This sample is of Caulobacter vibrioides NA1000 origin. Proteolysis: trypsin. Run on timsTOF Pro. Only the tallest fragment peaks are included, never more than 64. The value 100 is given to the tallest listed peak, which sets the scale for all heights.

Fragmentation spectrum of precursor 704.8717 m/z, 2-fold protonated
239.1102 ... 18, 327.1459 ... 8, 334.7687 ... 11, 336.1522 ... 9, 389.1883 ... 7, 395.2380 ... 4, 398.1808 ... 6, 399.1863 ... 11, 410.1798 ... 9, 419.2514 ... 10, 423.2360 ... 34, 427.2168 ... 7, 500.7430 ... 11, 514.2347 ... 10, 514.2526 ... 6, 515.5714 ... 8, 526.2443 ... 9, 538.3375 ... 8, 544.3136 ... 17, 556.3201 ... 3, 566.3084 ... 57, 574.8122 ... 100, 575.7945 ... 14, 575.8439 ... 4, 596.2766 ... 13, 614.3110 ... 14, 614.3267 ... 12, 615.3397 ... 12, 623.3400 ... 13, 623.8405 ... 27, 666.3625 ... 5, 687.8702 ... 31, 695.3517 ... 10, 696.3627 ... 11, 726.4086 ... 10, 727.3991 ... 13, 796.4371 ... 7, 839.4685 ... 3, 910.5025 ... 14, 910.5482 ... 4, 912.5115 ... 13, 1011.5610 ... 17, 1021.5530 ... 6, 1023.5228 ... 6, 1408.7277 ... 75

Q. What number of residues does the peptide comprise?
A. Length: 12 residues.

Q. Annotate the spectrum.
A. 398.1808: b3, 410.1798: y3-NH3, 423.2360: int HTAL, 514.2347: y4, 566.3084: y10-NH3²⁺, 574.8122: y10²⁺, 596.2766: y5-NH3, 614.3267: y11-H2O²⁺, 623.3400: y11²⁺, 696.3627: prec-NH3²⁺, 796.4371: b7, 839.4685: y7, 910.5025: y8, 1011.5610: y9, 1408.7277: prec

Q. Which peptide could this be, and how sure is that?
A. YPHTALIVSHDR (prob. 0.99)

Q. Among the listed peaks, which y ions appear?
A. y4, y7, y8, y9, y10 and y11.